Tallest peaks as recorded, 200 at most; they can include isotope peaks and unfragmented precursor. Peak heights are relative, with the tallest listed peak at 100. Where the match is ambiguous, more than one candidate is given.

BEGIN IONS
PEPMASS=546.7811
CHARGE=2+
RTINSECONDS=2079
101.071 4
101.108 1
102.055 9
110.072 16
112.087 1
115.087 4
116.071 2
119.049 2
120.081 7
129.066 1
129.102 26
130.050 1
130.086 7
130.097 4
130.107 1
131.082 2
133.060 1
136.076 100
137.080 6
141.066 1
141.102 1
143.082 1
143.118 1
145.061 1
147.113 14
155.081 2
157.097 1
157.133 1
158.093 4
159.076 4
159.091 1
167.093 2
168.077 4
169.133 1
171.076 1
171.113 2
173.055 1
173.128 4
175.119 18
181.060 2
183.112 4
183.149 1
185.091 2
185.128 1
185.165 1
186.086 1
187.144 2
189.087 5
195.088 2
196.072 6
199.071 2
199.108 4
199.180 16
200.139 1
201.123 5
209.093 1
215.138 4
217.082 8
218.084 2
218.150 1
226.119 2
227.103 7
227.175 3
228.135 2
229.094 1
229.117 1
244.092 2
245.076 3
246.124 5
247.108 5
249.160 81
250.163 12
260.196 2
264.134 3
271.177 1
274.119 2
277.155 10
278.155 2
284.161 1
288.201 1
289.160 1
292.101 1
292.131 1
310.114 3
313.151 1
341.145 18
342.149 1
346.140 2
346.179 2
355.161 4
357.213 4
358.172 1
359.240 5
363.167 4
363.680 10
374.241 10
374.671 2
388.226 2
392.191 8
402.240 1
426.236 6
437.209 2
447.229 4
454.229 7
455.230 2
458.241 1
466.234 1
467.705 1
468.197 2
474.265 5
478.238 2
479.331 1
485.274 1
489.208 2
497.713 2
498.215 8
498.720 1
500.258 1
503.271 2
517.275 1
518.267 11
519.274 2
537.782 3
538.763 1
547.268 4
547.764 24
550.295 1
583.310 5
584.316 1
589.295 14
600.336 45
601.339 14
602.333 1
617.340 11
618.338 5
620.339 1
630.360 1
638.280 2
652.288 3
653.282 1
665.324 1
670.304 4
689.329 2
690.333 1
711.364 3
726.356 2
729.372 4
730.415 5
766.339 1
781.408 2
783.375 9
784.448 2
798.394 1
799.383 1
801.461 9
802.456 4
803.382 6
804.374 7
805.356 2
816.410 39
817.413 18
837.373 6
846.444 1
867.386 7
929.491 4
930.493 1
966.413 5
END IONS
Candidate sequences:
#1 YISEPENLK | very high
PTMs: none; Formula: C49H77N11O17; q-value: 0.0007; From protein: Protein Mo25 (Mo25, P91891); Organism: Drosophila melanogaster; Measured neutral mass: 1091.548 Da; Residues the ladder does not order: P5-E6
Explained peaks: 136.076 [Imm-Y], 249.160 [a2], 600.336 [y5], 816.410 [y7], 129.102 [y1-H2O], 341.145 [internal PEN], 817.413 [y7 13C], 147.113 [y1], 601.339 [y5 13C], 250.163 [a2 13C], 277.155 [b2], 374.241 [y3], 102.055 [Imm-E], 217.082 [internal SE], 227.103 [internal EP], 130.086 [y1-NH3], 454.229 [internal PENL], 137.080 [Imm-Y 13C], 201.123 [internal IS], 189.087 [internal SE-CO], 583.310 [y5-NH3], 173.128 [internal IS-CO], 929.491 [y8], 183.112 [internal IS-H2O], 199.108 [internal EP-CO], 357.213 [y3-NH3], 729.372 [y6], 537.782 [prec-H2O²⁺], 711.364 [y6-H2O], 228.135 [internal NL], 244.092 [internal EN], 199.071 [internal SE-H2O], 346.179 [b3-H2O], 455.230 [internal PENL 13C], 218.084 [internal SE 13C], 278.155 [b2 13C], 260.196 [y2], 200.139 [internal NL-CO], 799.383 [y7-NH3], 584.316 [y5-NH3 13C], 798.394 [y7-H2O], 930.493 [y8 13C], 209.093 [internal EP-H2O], 485.274 [y4-H2O], 342.149 [internal PEN 13C], 101.108 [Imm-K]

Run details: The sample material stems from Drosophila melanogaster. Enzyme used for proteolysis: trypsin. Instrument and fragmentation method: Q Exactive, HCD.